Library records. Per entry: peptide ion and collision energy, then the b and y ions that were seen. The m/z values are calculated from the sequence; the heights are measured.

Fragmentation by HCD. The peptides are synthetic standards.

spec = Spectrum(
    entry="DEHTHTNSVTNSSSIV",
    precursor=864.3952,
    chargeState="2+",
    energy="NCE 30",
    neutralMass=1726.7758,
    peakList={662.282: (100, "b12^2+"), 618.766: (52, "b11^2+"), 1021.433: (43, "b9"), 561.744: (40, "b10^2+"), 231.170: (23, "y2"), 1122.481: (23, "b10"), 461.686: (19, "b8^2+"), 835.333: (19, "b7"), 922.365: (17, "b8"), 705.798: (16, "b13^2+"), 1236.524: (15, "b11"), 620.242: (13, "b5"), 511.220: (12, "b9^2+"), 721.290: (11, "b6"), 382.136: (9, "b3"), 805.856: (8, "b15^2+"), 483.183: (7, "b4"), 1323.556: (4, "b12"), 245.077: (3, "b2"), 492.266: (3, "y5"), 707.357: (3, "y7"), 1497.620: (3, "b14")}
)

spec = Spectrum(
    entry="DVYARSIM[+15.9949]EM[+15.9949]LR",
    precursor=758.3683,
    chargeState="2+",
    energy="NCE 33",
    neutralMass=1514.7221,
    peakList={175.119: (100, "y1"), 700.855: (62, "y11^2+"), 288.203: (50, "y2"), 215.103: (44, "b2"), 378.166: (31, "b3"), 605.304: (25, "b5"), 692.336: (25, "b6"), 805.420: (25, "b7"), 1081.498: (25, "b9"), 435.238: (19, "y3"), 911.432: (12, "y7"), 1228.534: (12, "b10"), 449.203: (6, "b4"), 541.253: (6, "b9^2+"), 952.456: (6, "b8")}
)

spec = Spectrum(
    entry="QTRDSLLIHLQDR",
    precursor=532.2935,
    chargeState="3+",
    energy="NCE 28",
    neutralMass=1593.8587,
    peakList={334.677: (100, "y5^2+"), 531.289: (89, "y4"), 668.347: (87, "y5"), 814.442: (58, "b7"), 927.526: (53, "b8"), 418.204: (35, "y3"), 701.358: (33, "b6"), 175.119: (27, "y1"), 391.219: (24, "y6^2+"), 781.432: (18, "y6"), 710.881: (16, "b12^2+"), 407.725: (11, "b7^2+"), 589.338: (9, "b10^2+"), 351.182: (7, "b6^2+"), 501.242: (7, "b4"), 547.819: (7, "y9^2+"), 464.267: (5, "b8^2+"), 588.274: (5, "b5"), 290.146: (4, "y2"), 447.761: (4, "y7^2+"), 894.516: (4, "y7"), 733.907: (2, "y12^2+")}
)

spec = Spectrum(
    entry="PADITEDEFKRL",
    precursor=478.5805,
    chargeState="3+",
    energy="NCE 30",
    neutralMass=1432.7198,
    peakList={668.841: (100, "y11^2+"), 519.267: (91, "y8^2+"), 633.322: (91, "y10^2+"), 1037.526: (59, "y8"), 284.124: (58, "b3"), 807.436: (52, "y6"), 169.097: (50, "b2"), 563.366: (46, "y4"), 132.102: (45, "y1"), 575.809: (45, "y9^2+"), 936.479: (38, "y7"), 416.298: (36, "y3"), 692.409: (32, "y5"), 404.222: (30, "y6^2+"), 282.187: (28, "y4^2+"), 288.203: (26, "y2"), 397.208: (22, "b4"), 742.325: (15, "b7"), 468.743: (13, "y7^2+"), 498.256: (13, "b5"), 346.708: (10, "y5^2+"), 627.298: (5, "b6"), 1150.610: (3, "y9")}
)

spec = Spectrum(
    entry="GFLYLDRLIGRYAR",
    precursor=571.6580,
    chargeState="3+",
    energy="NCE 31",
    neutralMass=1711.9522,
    peakList={502.809: (100, "y8^2+"), 698.396: (45, "y11^2+"), 205.097: (43, "b2"), 318.181: (36, "b3"), 560.323: (35, "y9^2+"), 175.119: (32, "y1"), 754.938: (27, "y12^2+"), 424.759: (12, "y7^2+"), 616.865: (11, "y10^2+"), 769.928: (11, "b13^2+"), 481.245: (9, "b4"), 652.877: (9, "b11^2+"), 409.219: (8, "y3"), 368.217: (5, "y6^2+"), 709.356: (5, "b6"), 865.457: (5, "b7"), 622.342: (4, "y5"), 246.156: (3, "y2"), 311.675: (3, "y5^2+"), 594.329: (3, "b5")}
)

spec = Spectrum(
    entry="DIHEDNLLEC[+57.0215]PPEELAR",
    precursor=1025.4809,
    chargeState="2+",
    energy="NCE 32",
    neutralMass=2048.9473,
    peakList={811.431: (100, "y7"), 366.177: (72, "b3"), 971.461: (61, "y8"), 1100.504: (54, "y9"), 1213.588: (49, "y10"), 837.374: (45, "b7"), 724.290: (39, "b6"), 911.425: (37, "y15^2+"), 495.220: (34, "b4"), 610.247: (24, "b5"), 175.119: (22, "y1"), 714.378: (16, "y6"), 1079.500: (15, "b9"), 1326.672: (15, "y11"), 488.283: (14, "y4"), 950.458: (14, "b8"), 359.240: (11, "y3"), 1440.715: (11, "y12"), 1239.531: (8, "b10"), 246.156: (6, "y2"), 967.967: (6, "y16^2+"), 1555.742: (6, "y13")}
)

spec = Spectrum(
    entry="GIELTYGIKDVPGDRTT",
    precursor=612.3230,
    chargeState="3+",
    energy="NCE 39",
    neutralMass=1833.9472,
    peakList={646.315: (100, "y6"), 171.113: (44, "b2"), 745.384: (44, "y7"), 377.214: (25, "y3"), 860.411: (25, "y8"), 549.263: (24, "y5"), 988.506: (20, "y9"), 323.661: (19, "y6^2+"), 300.155: (17, "b3"), 1158.611: (11, "y11"), 661.341: (7, "y12^2+"), 711.865: (7, "y13^2+"), 494.757: (6, "y9^2+"), 492.241: (5, "y4"), 768.407: (4, "y14^2+"), 1090.578: (4, "b10"), 1101.590: (4, "y10"), 1321.675: (4, "y12"), 579.809: (3, "y11^2+"), 832.928: (3, "y15^2+"), 120.066: (2, "y1"), 514.287: (2, "b5"), 1422.722: (2, "y13"), 221.113: (1, "y2"), 413.239: (1, "b4"), 734.372: (1, "b7")}
)

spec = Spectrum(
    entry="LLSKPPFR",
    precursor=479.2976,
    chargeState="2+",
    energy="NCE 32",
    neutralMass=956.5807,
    peakList={516.293: (100, "y4"), 731.420: (79, "y6"), 227.175: (15, "b2"), 422.756: (12, "y7^2+"), 644.388: (12, "y5"), 175.119: (11, "y1"), 258.650: (10, "y4^2+"), 419.240: (8, "y3"), 844.504: (8, "y7"), 366.214: (5, "y6^2+"), 322.698: (4, "y5^2+"), 314.207: (1, "b3")}
)

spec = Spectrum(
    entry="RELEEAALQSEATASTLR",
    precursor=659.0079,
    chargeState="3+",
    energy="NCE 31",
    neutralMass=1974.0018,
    peakList={799.394: (100, "b7"), 935.479: (51, "y9"), 719.405: (47, "y7"), 912.479: (45, "b8"), 648.367: (42, "y6"), 728.357: (31, "b6"), 547.320: (25, "y5"), 476.283: (22, "y4"), 848.447: (20, "y8"), 400.201: (18, "b7^2+"), 657.320: (14, "b5"), 1040.537: (14, "b9"), 1063.538: (14, "y10"), 659.852: (11, "y13^2+"), 364.682: (10, "b6^2+"), 175.119: (9, "y1"), 456.743: (9, "b8^2+"), 564.288: (7, "b10^2+"), 389.251: (5, "y3"), 528.278: (5, "b4"), 288.203: (3, "y2"), 520.772: (3, "b9^2+"), 1127.569: (3, "b10"), 628.810: (2, "b11^2+"), 664.328: (2, "b12^2+"), 845.436: (2, "y16^2+"), 1176.622: (1, "y11")}
)

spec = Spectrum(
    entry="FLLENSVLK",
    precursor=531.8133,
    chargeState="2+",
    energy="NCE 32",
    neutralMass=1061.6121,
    peakList={802.467: (100, "y7"), 261.160: (35, "b2"), 689.383: (33, "y6"), 560.340: (14, "y5"), 915.551: (14, "y8"), 260.197: (8, "y2"), 147.113: (5, "y1"), 446.297: (4, "y4"), 359.265: (3, "y3"), 401.737: (3, "y7^2+"), 374.244: (2, "b3")}
)

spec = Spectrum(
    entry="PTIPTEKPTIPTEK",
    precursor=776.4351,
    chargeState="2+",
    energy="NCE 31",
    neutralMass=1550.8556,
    peakList={1240.678: (100, "y11"), 620.843: (90, "y11^2+"), 474.256: (66, "y4"), 199.108: (64, "b2"), 767.430: (57, "b7"), 785.440: (45, "y7"), 677.385: (24, "y12^2+"), 312.192: (19, "b3"), 1078.614: (15, "b10"), 913.535: (13, "y8"), 639.335: (8, "b6"), 1143.626: (8, "y10"), 147.113: (7, "y1"), 276.155: (7, "y2"), 1042.578: (6, "y9"), 572.316: (5, "y10^2+"), 377.203: (3, "y3"), 587.340: (3, "y5"), 727.909: (3, "y13^2+"), 965.530: (3, "b9"), 1353.762: (3, "y12"), 409.245: (2, "b4"), 510.292: (2, "b5"), 1454.810: (2, "y13"), 688.388: (1, "y6"), 864.483: (1, "b8"), 1276.715: (1, "b12")}
)